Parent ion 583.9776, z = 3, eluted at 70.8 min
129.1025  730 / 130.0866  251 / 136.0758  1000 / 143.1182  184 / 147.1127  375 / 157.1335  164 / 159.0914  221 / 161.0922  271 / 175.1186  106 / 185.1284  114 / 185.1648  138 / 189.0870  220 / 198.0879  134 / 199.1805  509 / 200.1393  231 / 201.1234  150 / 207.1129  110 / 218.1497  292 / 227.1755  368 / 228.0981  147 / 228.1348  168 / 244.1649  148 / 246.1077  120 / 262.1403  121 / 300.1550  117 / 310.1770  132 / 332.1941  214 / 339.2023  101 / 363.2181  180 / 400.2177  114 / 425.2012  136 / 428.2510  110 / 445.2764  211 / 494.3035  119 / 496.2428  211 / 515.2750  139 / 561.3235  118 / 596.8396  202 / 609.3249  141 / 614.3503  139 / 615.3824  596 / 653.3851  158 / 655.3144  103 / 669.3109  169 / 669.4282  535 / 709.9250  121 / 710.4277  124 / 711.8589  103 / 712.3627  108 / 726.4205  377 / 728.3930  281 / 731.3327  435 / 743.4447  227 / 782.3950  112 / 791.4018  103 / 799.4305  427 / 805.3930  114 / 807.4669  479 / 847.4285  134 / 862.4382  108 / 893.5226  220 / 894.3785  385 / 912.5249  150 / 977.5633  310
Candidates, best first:
1. KEAWSEYLQGLLNAK [0.99]
Mods: none
Calculated monoisotopic mass: 1748.9097 Da
Precursor mass error: +0.7 ppm
Cleavages seen: 7 of 14
Observed mass: 1748.911 Da
Order taken from the database: K1-E6, Y7-L8, G10-L11
Assigned peaks: 147.1127 -> y1, 218.1497 -> y2, 332.1941 -> y3, 445.2764 -> y4, 615.3824 -> y6, 743.4447 -> y7, 731.3327 -> b6, 129.1025 -> y1-H2O, 130.0866 -> y1-NH3, 200.1393 -> y2-H2O, 201.1234 -> y2-NH3, 428.2510 -> y4-NH3, 726.4205 -> y7-NH3, 609.3249 -> y11-H2O^2+, 136.0758 -> imm. Y, 159.0914 -> imm. W
Another precursor seems to contribute: KIADSVNAILLADISHPAGLIAK, charge 4, m/z 583.34; its peaks: 614.3503 -> b6, 669.4282 -> y7, 728.3930 -> b7, 799.4305 -> b8, 893.5226 -> y9

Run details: Species sampled: Maribacter sp. MAR_2009_72. Sample conditions: strain: MAR_2009_72 (DSM 29384); material: cells; medium: HaHa_100V with 0.3 g/L casamino acids; treatment: galactose; dose: 2 g/L; time: harvest at OD600 0.25. The protease here was trypsin. The instrument in this experiment was Q Exactive HF; ions were fragmented by HCD.